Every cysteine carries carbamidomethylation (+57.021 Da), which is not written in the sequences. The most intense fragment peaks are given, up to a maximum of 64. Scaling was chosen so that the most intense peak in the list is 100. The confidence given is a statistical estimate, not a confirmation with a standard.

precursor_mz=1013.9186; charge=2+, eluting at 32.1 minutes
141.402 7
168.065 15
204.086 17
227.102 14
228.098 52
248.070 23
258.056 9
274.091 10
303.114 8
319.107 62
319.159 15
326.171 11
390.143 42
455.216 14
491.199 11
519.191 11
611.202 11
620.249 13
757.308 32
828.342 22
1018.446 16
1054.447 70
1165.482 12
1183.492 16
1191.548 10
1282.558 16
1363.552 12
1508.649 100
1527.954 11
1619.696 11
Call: SCAAEPEVEPEAHEGDGDK [99%]
Elemental formula: C81H123N23O36S; Mass error: +0.2 ppm; Explained intensity: 73%; Backbone bonds with an ion: 11 of 18; Measured neutral mass: 2025.823 Da
Marked peaks: 227.10 is internal EP, 248.07 is b2, 303.11 is internal CAA, 319.11 is b3, 319.16 is y3, 326.17 is internal PEV, 390.14 is b4, 455.22 is internal EPEV, 519.19 is b5, 620.25 is y6, 757.31 is y7, 828.34 is y8, 1054.45 is y10, 1165.48 is y11-18, 1183.49 is y11, 1282.56 is y12, 1508.65 is y14, 1619.70 is y15-18

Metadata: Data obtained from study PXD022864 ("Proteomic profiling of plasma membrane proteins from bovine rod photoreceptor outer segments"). Species listed for the study: Bos taurus and Mus musculus. Conditions of this sample: material: retina serial section; section number: 5. Digestion of the proteins employed trypsin. Mass spectrometer Q Exactive HF, fragmentation HCD.